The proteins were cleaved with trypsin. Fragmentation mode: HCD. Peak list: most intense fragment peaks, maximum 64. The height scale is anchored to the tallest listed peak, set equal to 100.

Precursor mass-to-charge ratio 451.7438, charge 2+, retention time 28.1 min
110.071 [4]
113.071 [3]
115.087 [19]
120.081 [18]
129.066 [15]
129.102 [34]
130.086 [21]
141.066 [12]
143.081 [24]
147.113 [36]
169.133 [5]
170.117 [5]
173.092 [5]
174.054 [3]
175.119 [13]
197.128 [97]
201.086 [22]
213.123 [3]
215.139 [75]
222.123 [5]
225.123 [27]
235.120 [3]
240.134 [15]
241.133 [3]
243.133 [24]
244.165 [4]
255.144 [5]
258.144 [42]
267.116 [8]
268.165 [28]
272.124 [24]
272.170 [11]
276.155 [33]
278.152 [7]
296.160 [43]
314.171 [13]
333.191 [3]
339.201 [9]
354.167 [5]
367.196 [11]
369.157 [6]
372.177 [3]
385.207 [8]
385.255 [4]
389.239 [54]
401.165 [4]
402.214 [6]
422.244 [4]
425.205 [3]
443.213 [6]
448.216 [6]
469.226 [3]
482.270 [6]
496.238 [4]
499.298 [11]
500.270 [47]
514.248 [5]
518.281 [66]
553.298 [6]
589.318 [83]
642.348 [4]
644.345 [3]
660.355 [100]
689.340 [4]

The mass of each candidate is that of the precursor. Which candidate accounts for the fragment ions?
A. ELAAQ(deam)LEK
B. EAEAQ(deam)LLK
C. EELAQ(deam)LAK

A
Matched b and y ions stand at 10 for A, 3 for B and 3 for C.

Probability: 0.99
Annotation: 147.11 = y1 +K, 276.16 = y2 +E, 389.24 = y3 +L, 518.28 = y4 +Q(deam), 589.32 = y5 +A, 660.36 = y6 +A, 243.13 = b2 +EL, 314.17 = b3 +A, 385.21 = b4 +A, 514.25 = b5 +Q(deam), 129.10 = y1-H2O, 130.09 = y1-NH3, 258.14 = y2-H2O, 500.27 = y4-H2O, 642.35 = y6-H2O, 225.12 = b2-H2O, 296.16 = b3-H2O, 367.20 = b4-H2O, 496.24 = b5-H2O, 215.14 = a2, 115.09 = internal AA-CO, 143.08 = internal AA, 173.09 = internal AQ(deam)-CO, 201.09 = internal AQ(deam), 272.12 = internal AAQ(deam), 354.17 = internal Q(deam)LE-H2O, 372.18 = internal Q(deam)LE, 443.21 = internal AQ(deam)LE